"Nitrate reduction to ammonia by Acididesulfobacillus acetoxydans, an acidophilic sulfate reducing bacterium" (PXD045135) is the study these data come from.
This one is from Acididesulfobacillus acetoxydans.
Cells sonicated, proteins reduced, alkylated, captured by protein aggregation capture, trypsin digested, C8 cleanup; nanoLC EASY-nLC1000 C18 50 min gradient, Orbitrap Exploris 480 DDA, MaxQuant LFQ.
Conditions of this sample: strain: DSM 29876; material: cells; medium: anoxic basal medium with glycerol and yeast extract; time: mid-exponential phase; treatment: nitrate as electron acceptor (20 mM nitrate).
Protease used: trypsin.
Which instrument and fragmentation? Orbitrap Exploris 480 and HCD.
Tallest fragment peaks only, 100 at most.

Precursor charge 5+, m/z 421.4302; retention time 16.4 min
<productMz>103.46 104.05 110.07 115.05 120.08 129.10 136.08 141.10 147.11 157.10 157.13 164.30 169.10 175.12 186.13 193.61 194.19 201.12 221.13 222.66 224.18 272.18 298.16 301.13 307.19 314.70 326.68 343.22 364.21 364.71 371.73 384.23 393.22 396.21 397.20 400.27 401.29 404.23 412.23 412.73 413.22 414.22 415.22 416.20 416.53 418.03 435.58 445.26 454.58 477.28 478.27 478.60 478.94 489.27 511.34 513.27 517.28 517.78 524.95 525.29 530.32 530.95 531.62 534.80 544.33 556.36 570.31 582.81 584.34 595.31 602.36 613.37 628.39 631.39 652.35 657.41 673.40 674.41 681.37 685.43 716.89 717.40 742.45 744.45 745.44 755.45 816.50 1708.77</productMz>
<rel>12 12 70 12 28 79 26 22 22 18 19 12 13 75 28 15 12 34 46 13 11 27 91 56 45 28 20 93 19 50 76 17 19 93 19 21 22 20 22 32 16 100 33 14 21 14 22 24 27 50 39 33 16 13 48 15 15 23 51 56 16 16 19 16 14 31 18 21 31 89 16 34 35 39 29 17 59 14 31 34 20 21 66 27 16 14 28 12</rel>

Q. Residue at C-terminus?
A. R = arginine.

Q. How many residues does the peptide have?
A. Number of residues: 19.

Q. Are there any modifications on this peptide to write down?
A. Modifications to report: none.

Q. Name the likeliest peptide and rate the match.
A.
  HYLVGTAGHVDHGKTELIR | 99%

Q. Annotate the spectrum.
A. 175.12 -> y_1; 401.29 -> y_3; 530.32 -> y_4; 631.39 -> y_5; 816.50 -> y_7; 477.28 -> y_8 2+; 534.80 -> y_9 2+; 584.34 -> y_10 2+; 435.58 -> y_11 3+; 681.37 -> y_12 2+; 454.58 -> y_12 3+; 716.89 -> y_13 2+; 478.27 -> y_13 3+; 530.95 -> y_15 3+; 301.13 -> b_2; 414.22 -> b_3; 570.31 -> b_5; 613.37 -> y_5-H2O; 307.19 -> y_5-H2O 2+; 742.45 -> y_6-NH3; 371.73 -> y_6-NH3 2+; 396.21 -> b_3-H2O; 418.03 -> p-NH3 5+; 110.07 -> imm H; 136.08 -> imm Y; 717.40 -> y_13 2+ 13C